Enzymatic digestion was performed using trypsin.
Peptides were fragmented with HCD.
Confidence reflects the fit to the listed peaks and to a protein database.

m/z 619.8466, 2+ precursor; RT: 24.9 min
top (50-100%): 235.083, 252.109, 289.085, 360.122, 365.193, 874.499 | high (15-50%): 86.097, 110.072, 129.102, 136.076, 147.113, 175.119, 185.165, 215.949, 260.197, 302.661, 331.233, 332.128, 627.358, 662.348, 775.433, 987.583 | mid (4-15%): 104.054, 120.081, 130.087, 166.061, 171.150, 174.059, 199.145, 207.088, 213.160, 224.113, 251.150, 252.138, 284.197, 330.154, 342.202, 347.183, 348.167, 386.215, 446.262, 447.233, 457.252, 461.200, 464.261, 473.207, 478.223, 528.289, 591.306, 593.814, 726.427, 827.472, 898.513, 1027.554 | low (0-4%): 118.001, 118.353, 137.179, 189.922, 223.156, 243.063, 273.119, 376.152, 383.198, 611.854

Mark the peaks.
b2 = 252.109; b2-NH3 = 235.083; y8 = 874.499; b3 = 365.193; y7 = 775.433; y9 = 987.583; y1 = 175.119; y6 = 662.348; imm H = 110.072; imm L/I = 86.097; internal LV-CO = 185.165; b3-NH3 = 348.167; internal LV = 213.160; b4 = 464.261; a2 = 224.113; b3-H2O = 347.183; y5 = 591.306; internal HL = 251.150; internal VIA = 284.197; y4 = 478.223; b4-NH3 = 447.233; y4-NH3 = 461.200; internal HL-CO = 223.156; y2-NH3 = 273.119

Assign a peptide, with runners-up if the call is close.
NHLVIAITSDR
Chance of being right: 0.99

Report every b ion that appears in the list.
b2, b3 and b4.